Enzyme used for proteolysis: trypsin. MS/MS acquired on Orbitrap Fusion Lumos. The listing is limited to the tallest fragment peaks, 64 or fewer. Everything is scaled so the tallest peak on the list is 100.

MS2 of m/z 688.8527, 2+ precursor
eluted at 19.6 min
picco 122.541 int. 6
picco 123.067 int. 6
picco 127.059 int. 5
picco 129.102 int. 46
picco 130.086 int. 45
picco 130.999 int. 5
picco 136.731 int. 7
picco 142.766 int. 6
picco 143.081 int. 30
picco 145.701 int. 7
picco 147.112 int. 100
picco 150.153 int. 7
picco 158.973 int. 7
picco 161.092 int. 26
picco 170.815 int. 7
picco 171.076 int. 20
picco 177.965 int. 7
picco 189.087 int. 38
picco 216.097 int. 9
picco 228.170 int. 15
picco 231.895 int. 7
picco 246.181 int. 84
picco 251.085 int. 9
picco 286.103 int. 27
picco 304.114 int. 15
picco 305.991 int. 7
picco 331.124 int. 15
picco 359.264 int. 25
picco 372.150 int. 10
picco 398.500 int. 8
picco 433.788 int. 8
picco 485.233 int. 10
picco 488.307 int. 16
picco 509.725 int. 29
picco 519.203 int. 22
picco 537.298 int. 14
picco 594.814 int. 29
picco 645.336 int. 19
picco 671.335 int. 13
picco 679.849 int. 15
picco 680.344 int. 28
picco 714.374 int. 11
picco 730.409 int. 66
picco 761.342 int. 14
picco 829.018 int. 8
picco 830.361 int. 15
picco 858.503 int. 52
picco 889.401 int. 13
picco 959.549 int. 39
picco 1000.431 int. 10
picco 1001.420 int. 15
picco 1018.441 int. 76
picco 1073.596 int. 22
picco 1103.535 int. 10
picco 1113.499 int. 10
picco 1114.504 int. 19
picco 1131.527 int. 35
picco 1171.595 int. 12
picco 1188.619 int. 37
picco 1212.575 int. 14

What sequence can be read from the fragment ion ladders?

At charge 2+, a precursor m/z of 688.8527 gives a neutral mass of 1375.691 Da.

In the y series, reading runs from the C-terminus and begins at water plus a proton (19.018):
y1 147.112: +128.094 = K
y2 246.181: +99.069 = V
y3 359.264: +113.083 = L/I
y4 488.307: +129.043 = E
y6 730.409: +242.102 = maybe N + Q; order not shown
y7 858.503: +128.094 = K
y8 959.549: +101.046 = T
y9 1073.596: +114.047 = N
y10 1188.619: +115.023 = D
From the end of the y ladder to the whole peptide (MH+): 188.08 = maybe G + M, or S + T; order not shown

In the b series, reading runs from the N-terminus and begins at a proton (1.007):
b2 189.087: +188.080 = maybe G + M, or S + T; order not shown
b3 304.114: +115.027 = D
b5 519.203: +215.089 = maybe N + T, or Q + S; order not shown
b7 761.342: +242.139 = maybe E + L/I, or K + N; order not shown
b8 889.401: +128.059 = Q
b9 1018.441: +129.040 = E
b10 1131.527: +113.086 = L/I
Remainder from the last b ion to MH+ minus water: 227.16 = maybe K + V; order not shown

Given the precursor mass, the b ion at 761.342 and the y ion at 730.409 break bonds that are 114.05 apart: N

These singly charged ions give only part of the sequence: [188.080]DNTKNQELVK. Mass does not tell L from I, so L stands for either.

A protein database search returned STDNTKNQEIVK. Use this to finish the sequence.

188.080 = ST (calculated 188.080)
Calculated mass 1375.694 Da; observed 1375.691 Da.

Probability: 99%
Ion assignments: 129.102 [y1-18]; 130.086 [y1-17]; 147.112 [y1]; 161.092 [a2]; 171.076 [b2-18]; 189.087 [b2]; 216.097 [internal-NT]; 228.170 [y2-18]; 246.181 [y2]; 286.103 [b3-18]; 304.114 [b3]; 331.124 [internal-TDN]; 359.264 [y3]; 372.150 [internal-NQE]; 485.233 [internal-NQEI]; 488.307 [y4]; 509.725 [b9^2]; 519.203 [b5]; 537.298 [y9^2]; 594.814 [y10^2]; 645.336 [y11^2]; 679.849 [parent-18^2]; 680.344 [parent-17^2]; 730.409 [y6]; 761.342 [b7]; 858.503 [y7]; 889.401 [b8]; 959.549 [y8]; 1000.431 [b9-18]; 1001.420 [b9-17]; 1018.441 [b9]; 1073.596 [y9]; 1103.535 [a10]; 1114.504 [b10-17]; 1131.527 [b10]; 1171.595 [y10-17]; 1188.619 [y10]; 1212.575 [b11-18]